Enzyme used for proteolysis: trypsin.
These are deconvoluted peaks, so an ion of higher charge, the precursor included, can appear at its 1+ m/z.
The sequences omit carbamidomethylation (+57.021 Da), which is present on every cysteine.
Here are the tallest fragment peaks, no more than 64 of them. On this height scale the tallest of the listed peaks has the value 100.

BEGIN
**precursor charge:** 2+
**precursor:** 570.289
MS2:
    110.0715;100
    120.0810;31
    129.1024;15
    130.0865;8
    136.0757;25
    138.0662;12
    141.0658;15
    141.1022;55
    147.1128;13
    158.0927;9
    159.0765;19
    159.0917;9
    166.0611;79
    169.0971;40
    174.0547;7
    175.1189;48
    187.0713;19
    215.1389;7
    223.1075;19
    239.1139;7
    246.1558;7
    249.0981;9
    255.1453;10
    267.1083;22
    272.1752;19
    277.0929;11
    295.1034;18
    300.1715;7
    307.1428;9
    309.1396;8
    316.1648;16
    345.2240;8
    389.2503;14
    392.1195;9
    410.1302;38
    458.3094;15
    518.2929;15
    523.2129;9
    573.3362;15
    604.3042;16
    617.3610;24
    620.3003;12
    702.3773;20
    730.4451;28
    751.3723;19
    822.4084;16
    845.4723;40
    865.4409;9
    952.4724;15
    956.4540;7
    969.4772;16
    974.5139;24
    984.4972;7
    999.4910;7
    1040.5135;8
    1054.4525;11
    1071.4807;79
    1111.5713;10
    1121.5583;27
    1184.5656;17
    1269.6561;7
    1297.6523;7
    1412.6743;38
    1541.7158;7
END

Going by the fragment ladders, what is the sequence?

Precursor m/z 570.289, charge 2+, neutral mass 1138.563 Da.

Start at 19.018 (water plus a proton) and follow the y series from the C-terminus:
y1 175.1189: +156.1011 = R
y3 389.2503: +214.1314 = a gap that may be L/I + T (this step gives no order)
y4 518.2929: +129.0426 = E
y5 617.3610: +99.0681 = V
y6 730.4451: +113.0841 = L/I
y7 845.4723: +115.0272 = D
y8 974.5139: +129.0416 = E
Spacing between the final y ion and MH+: 165.06 = H with the terminal +27.99

The b ladder begins at 1.007 (a proton) and is read from the N-terminus:
b1 166.0611: +165.0538 = H with the terminal +27.99
b2 295.1034: +129.0423 = E
b3 410.1302: +115.0268 = D
b4 523.2129: +113.0827 = L/I

Combined: (fo)-HEDLVE[214.1314 Da]R. These steps give only the mass of each gap. Read L as L or I.

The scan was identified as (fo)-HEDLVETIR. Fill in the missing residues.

214.1314 = TI (calculated 214.132)
Total: 1138.562 Da calculated, 1138.563 Da from the precursor.

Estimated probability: 0.90
Matched peaks: [(110.0715, "immonium H"), (166.0611, "b1"), (175.1189, "y1"), (845.4723, "y7"), (410.1302, "b3"), (730.4451, "y6"), (974.5139, "y8"), (617.3610, "y5"), (267.1083, "a2"), (295.1034, "b2"), (518.2929, "y4"), (389.2503, "y3"), (138.0662, "a1"), (277.0929, "b2-H2O"), (523.2129, "b4"), (392.1195, "b3-H2O"), (158.0927, "y1-NH3")]